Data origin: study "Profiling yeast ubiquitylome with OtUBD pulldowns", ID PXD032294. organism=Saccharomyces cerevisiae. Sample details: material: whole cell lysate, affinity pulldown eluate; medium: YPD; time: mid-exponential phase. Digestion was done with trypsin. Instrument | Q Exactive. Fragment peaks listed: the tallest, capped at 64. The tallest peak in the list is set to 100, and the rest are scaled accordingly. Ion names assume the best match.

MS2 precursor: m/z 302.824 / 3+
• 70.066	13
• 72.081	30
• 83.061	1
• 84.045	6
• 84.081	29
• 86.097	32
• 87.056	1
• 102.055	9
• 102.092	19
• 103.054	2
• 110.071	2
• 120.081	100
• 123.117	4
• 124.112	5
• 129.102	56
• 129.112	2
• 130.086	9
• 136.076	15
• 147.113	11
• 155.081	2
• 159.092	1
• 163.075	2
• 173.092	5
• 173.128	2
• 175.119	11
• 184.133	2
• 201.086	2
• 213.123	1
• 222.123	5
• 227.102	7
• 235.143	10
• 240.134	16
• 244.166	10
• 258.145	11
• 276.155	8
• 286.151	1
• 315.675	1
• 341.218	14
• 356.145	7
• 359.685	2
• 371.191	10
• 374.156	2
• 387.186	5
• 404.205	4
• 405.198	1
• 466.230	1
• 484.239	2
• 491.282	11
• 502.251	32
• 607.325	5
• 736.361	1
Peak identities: 147.113 y1 +K | 276.155 y2 +E | 405.198 y3 +E | 502.251 y4 +P | 315.675 y5(2+) +K | 129.102 y1-18 | 130.086 y1-17 | 258.145 y2-18 | 387.186 y3-18 | 484.239 y4-18 | 371.191 y6-18(2+) | 356.145 internal PEE | 70.066 imm. P | 84.045 imm. E-18 | 84.081 imm. K-17 | 102.055 imm. E | 120.081 imm. F
Match: FEKPEEK (confident, 99%)
Formula: C41H63N9O14
Monoisotopic mass: 905.4494 Da
Intensity explained: 58%
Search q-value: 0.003
Protein match: Signal transduction protein MDG1 (MDG1, P53885)
Residues: 277-283
Observed mass: 905.450 Da